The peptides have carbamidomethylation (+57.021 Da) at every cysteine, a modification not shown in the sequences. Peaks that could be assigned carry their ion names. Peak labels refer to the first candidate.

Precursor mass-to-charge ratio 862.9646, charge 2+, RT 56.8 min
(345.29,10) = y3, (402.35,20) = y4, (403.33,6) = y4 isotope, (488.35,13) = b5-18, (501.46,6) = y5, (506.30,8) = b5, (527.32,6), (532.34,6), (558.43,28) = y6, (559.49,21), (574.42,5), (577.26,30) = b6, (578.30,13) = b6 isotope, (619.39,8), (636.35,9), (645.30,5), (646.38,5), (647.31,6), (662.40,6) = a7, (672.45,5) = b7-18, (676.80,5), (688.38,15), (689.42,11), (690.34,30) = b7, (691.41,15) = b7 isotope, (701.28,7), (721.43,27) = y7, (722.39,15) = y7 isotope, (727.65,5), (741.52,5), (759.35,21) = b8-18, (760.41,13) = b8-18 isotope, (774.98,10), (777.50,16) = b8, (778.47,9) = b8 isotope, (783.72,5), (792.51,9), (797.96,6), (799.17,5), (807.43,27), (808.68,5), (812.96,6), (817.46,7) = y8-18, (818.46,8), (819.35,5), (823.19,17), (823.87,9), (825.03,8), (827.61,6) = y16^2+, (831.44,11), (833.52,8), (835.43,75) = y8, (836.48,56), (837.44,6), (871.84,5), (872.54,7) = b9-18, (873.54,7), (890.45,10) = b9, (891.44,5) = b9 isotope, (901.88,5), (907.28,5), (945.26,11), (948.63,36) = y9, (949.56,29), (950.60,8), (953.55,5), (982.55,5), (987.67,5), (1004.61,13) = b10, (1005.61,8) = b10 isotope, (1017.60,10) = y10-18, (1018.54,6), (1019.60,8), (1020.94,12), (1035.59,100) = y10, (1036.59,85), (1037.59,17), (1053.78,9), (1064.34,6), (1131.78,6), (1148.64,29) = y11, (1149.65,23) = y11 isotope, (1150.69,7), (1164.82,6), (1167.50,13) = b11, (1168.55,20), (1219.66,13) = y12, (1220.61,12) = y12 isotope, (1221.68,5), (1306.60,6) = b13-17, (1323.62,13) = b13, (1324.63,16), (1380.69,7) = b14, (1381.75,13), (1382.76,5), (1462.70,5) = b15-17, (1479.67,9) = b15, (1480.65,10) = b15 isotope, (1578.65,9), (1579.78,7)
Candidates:
1. AAYAEAISLNYGVGVVK (0.99)
Mods: none | Elemental formula: C79H125N19O24 | Theoretical neutral mass: 1723.9145 Da | Error: +0.1 ppm | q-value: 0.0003 | Protein's organism: Trypanosoma cruzi | Neutral mass: 1723.915 Da | Residues the ladder does not order: A2-E5, V16-K17

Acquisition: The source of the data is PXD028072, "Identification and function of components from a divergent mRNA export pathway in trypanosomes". Organism of origin: Trypanosoma cruzi Dm28c. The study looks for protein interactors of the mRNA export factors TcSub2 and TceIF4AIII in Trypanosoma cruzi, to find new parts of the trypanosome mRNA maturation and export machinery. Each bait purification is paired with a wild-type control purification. Sample details: strain: Dm28c; treatment: pull-down bait TcSub2. Enzymatic digestion was performed using trypsin. The measurements were made on LTQ Orbitrap XL ETD. The fragment scans are low resolution (about ±0.5 m/z).